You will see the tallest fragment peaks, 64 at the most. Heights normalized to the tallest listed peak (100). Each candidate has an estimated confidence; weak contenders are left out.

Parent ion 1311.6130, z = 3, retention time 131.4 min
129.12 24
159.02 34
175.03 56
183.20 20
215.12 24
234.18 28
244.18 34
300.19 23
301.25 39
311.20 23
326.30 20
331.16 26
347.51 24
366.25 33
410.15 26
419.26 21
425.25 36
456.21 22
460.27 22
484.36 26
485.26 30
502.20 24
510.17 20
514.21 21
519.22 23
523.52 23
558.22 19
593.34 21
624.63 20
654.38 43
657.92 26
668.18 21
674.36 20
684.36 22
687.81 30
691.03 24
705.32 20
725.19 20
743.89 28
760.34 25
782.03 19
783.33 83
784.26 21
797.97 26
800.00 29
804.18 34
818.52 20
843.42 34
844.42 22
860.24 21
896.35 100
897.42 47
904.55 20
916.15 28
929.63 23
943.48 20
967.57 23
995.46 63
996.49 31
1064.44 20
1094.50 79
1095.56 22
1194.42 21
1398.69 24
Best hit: SVNSMGLGMM[Oxidation]GGGSLDDALGELETGSADAVVVLENDLHR
How sure: 0.50
Alternative assignments: SVNSMGLGM[Oxidation]MGGGSLDDALGELETGSADAVVVLENDLHR (0.30); SVNSM[Oxidation]GLGMMGGGSLDDALGELETGSADAVVVLENDLHR (0.05)
Precursor neutral mass: 3931.817 Da
Marked peaks, taking the likeliest candidate:
- a2, 159.02
- y1, 175.03
- b3, 301.25
- y3, 425.25
- b5-NH3, 502.20
- b5, 519.22
- b6-H2O, 558.22
- y5, 654.38
- y6, 783.33
- y6 13C, 784.26
- y15++, 797.97
- b9-NH3, 860.24
- y7, 896.35
- y7 13C, 897.42
- y8, 995.46
- y8 13C, 996.49
- b11-NH3, 1064.44
- y9, 1094.50
- y9 13C, 1095.56
- y27++, 1398.69

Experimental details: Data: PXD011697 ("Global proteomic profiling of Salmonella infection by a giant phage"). Derived from Salmonella phage SPN3US. Sample details: material: cells; medium: M9CA medium with glucose. The sample was digested using trypsin. Instrument for these spectra: Orbitrap Fusion Lumos. Fragment tolerance: 0.5 m/z.